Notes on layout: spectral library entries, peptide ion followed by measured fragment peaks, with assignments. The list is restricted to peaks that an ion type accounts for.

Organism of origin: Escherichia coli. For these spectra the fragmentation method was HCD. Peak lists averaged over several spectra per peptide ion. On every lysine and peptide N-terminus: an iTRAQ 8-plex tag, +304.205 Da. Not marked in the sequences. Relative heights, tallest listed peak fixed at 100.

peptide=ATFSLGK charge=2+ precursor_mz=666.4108
956.575;30 y6
855.529;16 y5
711.399;19 b4
708.457;22 y4
693.389;16 b4-18
624.367;18 b3
508.341;40 y2
477.298;24 b2
459.287;19 b2-18
451.319;39 y1
376.249;100 b1
305.211;40 cleaved tag
Probability correct: 0.99

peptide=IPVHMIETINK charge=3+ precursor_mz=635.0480
1021.625;3 y6
908.538;5 y5
779.497;5 y4
751.479;3 b4
678.448;4 y3
614.420;30 b3
604.347;3 b8-18^2
586.424;4 a3
565.363;10 y2
562.828;3 b7^2
451.319;9 y1
441.764;11 b5^2
418.297;36 b1
390.301;3 a1
376.244;43 b4^2
334.190;4 int(PVH)
305.212;9 cleaved tag
269.108;4 int(HM)
110.072;100 imm(H)
104.054;3 imm(M)
Probability correct: 0.99

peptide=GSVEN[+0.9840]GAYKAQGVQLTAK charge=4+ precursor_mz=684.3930
920.461;26 b7
886.474;40 b12^2
793.936;23 b10^2
792.401;30 b5
758.415;32 b9^2
677.370;30 b4
623.402;64 y3
548.331;29 b3
522.354;54 y2
451.316;100 y1
449.265;32 b2
305.210;52 cleaved tag
136.076;52 imm(Y)
101.071;36 imm(Q)
Probability correct: 0.99